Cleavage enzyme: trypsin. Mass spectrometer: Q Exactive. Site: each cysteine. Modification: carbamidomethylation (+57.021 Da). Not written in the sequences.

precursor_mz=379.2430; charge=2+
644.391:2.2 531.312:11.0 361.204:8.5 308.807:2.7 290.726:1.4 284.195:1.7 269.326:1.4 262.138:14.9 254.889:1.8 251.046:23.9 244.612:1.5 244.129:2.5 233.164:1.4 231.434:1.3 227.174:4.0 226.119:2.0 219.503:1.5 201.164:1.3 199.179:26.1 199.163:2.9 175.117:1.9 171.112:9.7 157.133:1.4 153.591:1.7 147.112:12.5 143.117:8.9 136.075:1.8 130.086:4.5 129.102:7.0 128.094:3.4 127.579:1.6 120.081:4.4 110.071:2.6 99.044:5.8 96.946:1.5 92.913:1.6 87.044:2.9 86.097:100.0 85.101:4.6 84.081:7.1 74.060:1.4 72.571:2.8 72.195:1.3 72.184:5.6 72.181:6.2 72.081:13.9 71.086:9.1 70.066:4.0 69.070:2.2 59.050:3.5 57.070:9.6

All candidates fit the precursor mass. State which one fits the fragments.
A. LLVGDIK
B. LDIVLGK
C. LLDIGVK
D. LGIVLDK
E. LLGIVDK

The answer is LLGIVDK, option E. Looking at matched b and y ions, we get 4 for A, 2 for B, 4 for C, 5 for D and 7 for E.

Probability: 0.99
Peak identities: imm V 72.08; imm K-NH3 84.08; imm L/I 86.10; y1-H2O 129.10; y1-NH3 130.09; int(LG-CO) 143.12; y1 147.11; int(LG) 171.11; a2 199.18; b2 227.17; y2-H2O 244.13; y2 262.14; b3 284.20; y3 361.20; y5 531.31; y6 644.39